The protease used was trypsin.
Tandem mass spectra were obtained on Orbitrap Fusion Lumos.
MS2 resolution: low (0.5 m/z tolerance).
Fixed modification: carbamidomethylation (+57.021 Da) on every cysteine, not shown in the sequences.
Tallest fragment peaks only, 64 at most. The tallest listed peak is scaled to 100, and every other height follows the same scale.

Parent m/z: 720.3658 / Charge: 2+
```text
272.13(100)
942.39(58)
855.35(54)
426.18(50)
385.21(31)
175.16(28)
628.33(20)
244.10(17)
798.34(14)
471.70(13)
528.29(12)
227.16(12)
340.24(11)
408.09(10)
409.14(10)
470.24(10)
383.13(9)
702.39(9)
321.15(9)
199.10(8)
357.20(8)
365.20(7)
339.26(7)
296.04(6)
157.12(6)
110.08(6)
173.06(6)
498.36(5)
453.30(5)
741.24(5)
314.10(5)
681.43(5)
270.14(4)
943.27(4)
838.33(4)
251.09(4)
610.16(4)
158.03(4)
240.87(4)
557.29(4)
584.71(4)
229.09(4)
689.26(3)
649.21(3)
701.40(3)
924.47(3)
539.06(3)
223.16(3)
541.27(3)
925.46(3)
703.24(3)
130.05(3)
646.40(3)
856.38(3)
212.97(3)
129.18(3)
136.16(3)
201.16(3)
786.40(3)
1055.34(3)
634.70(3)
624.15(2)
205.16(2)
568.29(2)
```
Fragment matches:
m/z 175.16: y1 +R
m/z 426.18: y3 +HN
m/z 541.27: y4 +D
m/z 628.33: y5 +S
m/z 741.24: y6 +I
m/z 798.34: y7 +G
m/z 855.35: y8 +G
m/z 942.39: y9 +S
m/z 471.70: y9++
m/z 528.29: y10++ +L
m/z 173.06: b2 +DG
m/z 272.13: b3 +V
m/z 385.21: b4 +L
m/z 498.36: b5 +L
m/z 157.12: y1-H2O
m/z 408.09: y3-H2O
m/z 610.16: y5-H2O
m/z 838.33: y8-NH3
m/z 924.47: y9-H2O
m/z 681.43: b8-H2O
m/z 244.10: a3
m/z 357.20: a4
m/z 470.24: a5
m/z 557.29: a6
m/z 110.08: imm(H)
m/z 856.38: y8 isotope
m/z 943.27: y9 isotope
Candidate peptides: {"DGVLLSGGISDHNR": 0.99}
Modified residues: none | Monoisotopic mass: 1438.7165 Da | Precursor error: +0.4 ppm | Bond coverage: 11 of 13 | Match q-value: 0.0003 | Order not fixed by the main ion series: D1-G2, H12-N13